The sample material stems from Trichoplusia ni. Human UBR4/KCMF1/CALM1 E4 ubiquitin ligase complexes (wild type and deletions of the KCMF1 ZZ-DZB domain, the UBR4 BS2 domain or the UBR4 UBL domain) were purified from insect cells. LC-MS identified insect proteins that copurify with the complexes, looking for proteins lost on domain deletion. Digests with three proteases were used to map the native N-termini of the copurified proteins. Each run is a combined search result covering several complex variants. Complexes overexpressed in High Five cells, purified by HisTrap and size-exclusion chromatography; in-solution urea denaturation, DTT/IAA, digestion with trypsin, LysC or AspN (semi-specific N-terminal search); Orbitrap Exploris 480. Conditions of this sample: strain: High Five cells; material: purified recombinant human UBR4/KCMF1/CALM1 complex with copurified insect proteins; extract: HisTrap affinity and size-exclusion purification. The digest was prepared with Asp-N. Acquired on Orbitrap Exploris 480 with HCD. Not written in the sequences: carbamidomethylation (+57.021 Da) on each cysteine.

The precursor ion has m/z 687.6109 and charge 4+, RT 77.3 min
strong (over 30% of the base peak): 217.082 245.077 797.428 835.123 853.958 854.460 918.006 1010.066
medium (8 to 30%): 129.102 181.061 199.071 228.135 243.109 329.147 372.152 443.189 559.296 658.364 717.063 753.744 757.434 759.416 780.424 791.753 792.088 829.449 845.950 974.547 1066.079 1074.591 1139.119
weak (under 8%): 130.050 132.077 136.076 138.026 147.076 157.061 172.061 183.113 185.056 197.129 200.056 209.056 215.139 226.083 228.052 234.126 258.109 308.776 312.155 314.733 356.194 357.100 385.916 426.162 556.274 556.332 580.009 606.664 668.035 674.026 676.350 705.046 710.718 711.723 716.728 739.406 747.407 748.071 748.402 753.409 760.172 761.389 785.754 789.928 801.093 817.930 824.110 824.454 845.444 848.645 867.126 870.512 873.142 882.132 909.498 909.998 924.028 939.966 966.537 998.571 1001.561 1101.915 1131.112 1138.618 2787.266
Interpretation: DELNQEAIKFNRYQQLVVRQQQ
Confidence in the match: 99%
Modifications: none
Calculated monoisotopic mass: 2746.4151 Da
Backbone bonds with an ion: 15 of 21
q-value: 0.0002
Source protein: Eukaryotic translation initiation factor 3 subunit H (LOC113501042, A0A7E5WAY5)
Species: Trichoplusia ni
Observed mass: 2746.414 Da
Order not fixed by the main ion series: D1-E2, N11-Q14, R19-Q21
Assigned peaks: 130.05 [y1-NH3], 136.08 [immonium Y], 147.08 [y1], 217.08 [a2], 228.14 [internal LN], 243.11 [internal NQ], 245.08 [b2], 258.11 [y2-NH3], 329.15 [internal QEA], 356.19 [internal LNQ], 372.15 [internal NQE], 443.19 [internal NQEA], 559.30 [y4], 658.36 [y5], 716.73 [y17^3], 717.06 [y17^3+i], 757.43 [y6], 759.42 [y18^3], 780.42 [y12^2], 797.43 [y19^3], 835.12 [y20^3], 845.44 [y13-NH3^2], 845.95 [y13-NH3^2+i], 853.96 [y13^2], 854.46 [y13^2+i], 870.51 [y7], 909.50 [y14-NH3^2], 910.00 [y14-NH3^2+i], 918.01 [y14^2], 974.55 [y15^2], 998.57 [y8], 1001.56 [y16-NH3^2], 1010.07 [y16^2], 1066.08 [y17-NH3^2], 1074.59 [y17^2], 1138.62 [y18^2], 1139.12 [y18^2+i]